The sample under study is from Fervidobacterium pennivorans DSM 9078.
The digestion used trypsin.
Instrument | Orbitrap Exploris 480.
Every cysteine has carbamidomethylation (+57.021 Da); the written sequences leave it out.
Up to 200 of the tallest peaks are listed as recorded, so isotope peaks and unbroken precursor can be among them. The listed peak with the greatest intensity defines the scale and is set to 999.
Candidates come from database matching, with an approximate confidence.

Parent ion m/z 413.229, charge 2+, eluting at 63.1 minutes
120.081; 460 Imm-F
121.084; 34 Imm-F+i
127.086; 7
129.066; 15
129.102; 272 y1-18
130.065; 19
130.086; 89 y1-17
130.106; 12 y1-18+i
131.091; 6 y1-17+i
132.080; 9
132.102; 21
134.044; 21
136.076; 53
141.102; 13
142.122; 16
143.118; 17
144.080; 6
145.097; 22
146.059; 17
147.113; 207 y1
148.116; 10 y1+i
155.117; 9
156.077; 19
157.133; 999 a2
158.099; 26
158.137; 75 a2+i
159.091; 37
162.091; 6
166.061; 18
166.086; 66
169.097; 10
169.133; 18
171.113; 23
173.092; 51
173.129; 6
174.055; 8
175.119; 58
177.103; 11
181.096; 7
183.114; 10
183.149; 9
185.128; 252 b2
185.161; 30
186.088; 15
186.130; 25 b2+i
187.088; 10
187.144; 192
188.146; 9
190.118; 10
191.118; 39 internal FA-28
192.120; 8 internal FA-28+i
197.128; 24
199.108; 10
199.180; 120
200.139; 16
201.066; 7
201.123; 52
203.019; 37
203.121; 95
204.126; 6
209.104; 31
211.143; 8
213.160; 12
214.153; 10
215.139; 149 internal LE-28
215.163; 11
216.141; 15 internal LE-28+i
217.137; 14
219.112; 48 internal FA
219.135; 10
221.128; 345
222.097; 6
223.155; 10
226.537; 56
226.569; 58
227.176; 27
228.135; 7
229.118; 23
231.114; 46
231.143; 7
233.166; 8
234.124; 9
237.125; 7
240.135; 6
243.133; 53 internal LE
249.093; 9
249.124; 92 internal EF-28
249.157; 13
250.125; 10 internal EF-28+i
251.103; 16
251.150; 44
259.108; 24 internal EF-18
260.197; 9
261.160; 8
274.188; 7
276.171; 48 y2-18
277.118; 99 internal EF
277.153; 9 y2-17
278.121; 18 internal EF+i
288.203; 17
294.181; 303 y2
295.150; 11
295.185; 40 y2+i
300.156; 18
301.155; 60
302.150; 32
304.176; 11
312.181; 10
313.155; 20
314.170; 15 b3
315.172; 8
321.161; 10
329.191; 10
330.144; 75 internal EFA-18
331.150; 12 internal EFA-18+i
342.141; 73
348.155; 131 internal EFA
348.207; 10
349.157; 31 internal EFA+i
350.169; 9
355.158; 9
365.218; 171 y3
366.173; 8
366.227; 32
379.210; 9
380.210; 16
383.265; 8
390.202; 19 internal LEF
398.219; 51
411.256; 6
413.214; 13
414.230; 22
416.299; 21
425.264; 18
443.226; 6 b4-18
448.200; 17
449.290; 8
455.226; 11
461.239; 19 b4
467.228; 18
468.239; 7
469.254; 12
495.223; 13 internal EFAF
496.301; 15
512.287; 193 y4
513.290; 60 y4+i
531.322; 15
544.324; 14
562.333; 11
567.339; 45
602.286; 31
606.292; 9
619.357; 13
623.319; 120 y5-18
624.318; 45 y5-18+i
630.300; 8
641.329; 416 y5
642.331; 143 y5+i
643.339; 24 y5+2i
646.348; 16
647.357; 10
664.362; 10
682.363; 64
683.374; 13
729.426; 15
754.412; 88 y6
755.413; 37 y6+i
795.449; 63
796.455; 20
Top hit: ALEFAFK (99%)
Chemical formula: C41H60N8O10
Explained intensity: 62%
Backbone bonds with an ion: 6 of 6
Protein's organism: Fervidobacterium pennivorans
Observed mass: 824.443 Da
Residues the ladder does not order: none